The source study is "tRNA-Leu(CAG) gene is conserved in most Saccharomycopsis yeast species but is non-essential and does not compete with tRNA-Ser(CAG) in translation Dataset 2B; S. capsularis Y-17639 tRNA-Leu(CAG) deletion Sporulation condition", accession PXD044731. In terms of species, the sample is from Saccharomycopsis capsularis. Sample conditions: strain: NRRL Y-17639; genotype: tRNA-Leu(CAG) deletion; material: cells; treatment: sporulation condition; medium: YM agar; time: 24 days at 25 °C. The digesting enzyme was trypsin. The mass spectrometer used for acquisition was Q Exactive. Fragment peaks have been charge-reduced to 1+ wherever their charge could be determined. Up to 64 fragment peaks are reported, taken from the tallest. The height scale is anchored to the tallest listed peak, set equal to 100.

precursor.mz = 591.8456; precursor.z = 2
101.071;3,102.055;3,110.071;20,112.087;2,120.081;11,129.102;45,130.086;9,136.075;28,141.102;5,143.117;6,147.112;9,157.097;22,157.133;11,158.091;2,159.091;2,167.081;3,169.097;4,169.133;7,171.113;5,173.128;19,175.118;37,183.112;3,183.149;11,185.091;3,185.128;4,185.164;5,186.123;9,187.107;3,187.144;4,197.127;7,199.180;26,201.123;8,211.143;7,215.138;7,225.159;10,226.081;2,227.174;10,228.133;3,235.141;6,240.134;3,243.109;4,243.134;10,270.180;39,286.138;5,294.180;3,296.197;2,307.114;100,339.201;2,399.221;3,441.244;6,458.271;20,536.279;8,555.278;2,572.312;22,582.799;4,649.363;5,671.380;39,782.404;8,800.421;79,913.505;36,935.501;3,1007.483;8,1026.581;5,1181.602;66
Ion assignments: {"175.118": "y1", "458.271": "y4", "572.312": "y5", "671.380": "y6", "800.421": "y7", "913.505": "y8", "1026.581": "y9", "157.097": "b2", "270.180": "b3", "158.091": "y1-NH3", "441.244": "y4-NH3", "782.404": "y7-H2O", "129.102": "a2", "167.081": "internal PS-H2O", "169.097": "internal SV-H2O", "185.091": "internal PS", "187.107": "internal SV", "199.180": "internal LI-CO", "215.138": "internal IE-CO", "227.174": "internal LI", "243.134": "internal IE", "102.055": "Imm-E", "112.087": "Imm-R-NH3"}
Interpretation: GVLIEVNPSVR
Conf.: 0.99
PTMs: none
Elemental formula: C52H91N15O16
Precursor error: -0.1 ppm
Explained intensity: 50%
Bonds covered: 7 of 10
Protein: Ribosomal RNA small subunit methyltransferase NEP1 (DASC09_000390, A0AAV5QEE1)
Measured neutral mass: 1181.677 Da
Order not shown by the fragments: G1-V2, P8-V10